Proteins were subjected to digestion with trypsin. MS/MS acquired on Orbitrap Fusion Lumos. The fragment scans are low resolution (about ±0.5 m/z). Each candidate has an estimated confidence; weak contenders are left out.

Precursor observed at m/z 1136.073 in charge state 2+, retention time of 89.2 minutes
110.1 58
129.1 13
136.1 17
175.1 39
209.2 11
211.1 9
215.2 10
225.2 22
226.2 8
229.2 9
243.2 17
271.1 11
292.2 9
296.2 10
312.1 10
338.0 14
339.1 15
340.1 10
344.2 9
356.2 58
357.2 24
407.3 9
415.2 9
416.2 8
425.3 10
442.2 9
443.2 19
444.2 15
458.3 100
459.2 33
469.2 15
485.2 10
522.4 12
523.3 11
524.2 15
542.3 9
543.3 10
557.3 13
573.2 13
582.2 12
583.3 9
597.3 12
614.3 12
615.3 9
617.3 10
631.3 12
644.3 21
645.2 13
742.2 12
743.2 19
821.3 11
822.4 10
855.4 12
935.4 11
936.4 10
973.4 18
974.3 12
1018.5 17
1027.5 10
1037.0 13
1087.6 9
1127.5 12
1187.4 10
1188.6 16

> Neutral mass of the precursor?
2270.131 Da. Working: subtract the proton mass 1.00728 from the m/z, then multiply by 2.

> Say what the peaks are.
| m/z | ion |
|---|---|
| 175.1 | y1+ |
| 458.3 | y4+ |
| 573.2 | y5+ |
| 644.3 | y6+ |
| 973.4 | y9+ |
| 356.2 | b3+ |
| 443.2 | b4+ |
| 557.3 | b5+ |
| 614.3 | b6+ |
| 742.2 | b7+ |
| 855.4 | b8+ |
| 271.1 | y2-NH3+ |
| 338.0 | b3-H2O+ |
| 597.3 | b6-NH3+ |
| 415.2 | a4+ |
| 110.1 | imm H |
| 459.2 | y4+ 13C |
| 974.3 | y9+ 13C |

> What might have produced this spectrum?
1) FAHSNGQLNDTLTEVADGLLR (99%)